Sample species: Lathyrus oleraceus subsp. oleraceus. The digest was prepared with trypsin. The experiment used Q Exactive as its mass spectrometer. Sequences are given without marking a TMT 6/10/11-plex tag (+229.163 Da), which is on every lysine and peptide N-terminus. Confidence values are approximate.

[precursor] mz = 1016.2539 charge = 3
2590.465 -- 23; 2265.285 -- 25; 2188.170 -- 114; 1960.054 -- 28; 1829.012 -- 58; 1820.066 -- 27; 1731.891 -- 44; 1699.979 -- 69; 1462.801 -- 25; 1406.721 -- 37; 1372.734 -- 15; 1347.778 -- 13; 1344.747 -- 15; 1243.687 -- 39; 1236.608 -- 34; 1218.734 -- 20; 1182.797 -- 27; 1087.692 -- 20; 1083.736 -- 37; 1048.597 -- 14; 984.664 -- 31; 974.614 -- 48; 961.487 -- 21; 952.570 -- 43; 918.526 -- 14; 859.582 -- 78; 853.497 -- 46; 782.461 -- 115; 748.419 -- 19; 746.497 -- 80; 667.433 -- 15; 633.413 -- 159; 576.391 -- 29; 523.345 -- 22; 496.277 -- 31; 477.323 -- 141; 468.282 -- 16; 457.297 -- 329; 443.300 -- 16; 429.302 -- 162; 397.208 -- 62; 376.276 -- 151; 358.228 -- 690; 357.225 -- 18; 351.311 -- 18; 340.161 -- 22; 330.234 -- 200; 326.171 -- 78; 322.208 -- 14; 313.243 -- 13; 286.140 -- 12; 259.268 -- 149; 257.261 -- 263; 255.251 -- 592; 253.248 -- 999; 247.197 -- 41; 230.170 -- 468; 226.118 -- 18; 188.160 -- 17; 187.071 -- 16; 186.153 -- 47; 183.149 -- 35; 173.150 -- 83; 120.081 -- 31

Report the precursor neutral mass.
By the relation M = (m/z − 1.00728) × 3, M is 3045.740 Da.

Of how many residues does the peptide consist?
It has 21 residues.

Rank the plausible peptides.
{"QVPIDAVFQKDEMIDIIGVTK": "99%"}

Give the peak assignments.
120.08 is immonium F, 187.07 is int(DA), 230.17 is cleaved tag, 286.14 is int(DAV), 326.17 is int(PID), 330.23 is a1, 358.23 is b1, 376.28 is y1, 397.21 is int(PIDA), 429.30 is a2, 457.30 is b2, 477.32 is y2, 496.28 is int(PIDAV), 576.39 is y3, 633.41 is y4, 667.43 is b4, 746.50 is y5, 748.42 is int(FQKD), 782.46 is b5, 853.50 is b6, 859.58 is y6, 952.57 is b7, 974.61 is y7, 1087.69 is y8, 1218.73 is y9, 1347.78 is y10, 1462.80 is y11, 1699.98 is b11, 1820.07 is y12, 1829.01 is b12, 1960.05 is b13, 2188.17 is b15, 2265.29 is y16, 2590.47 is y19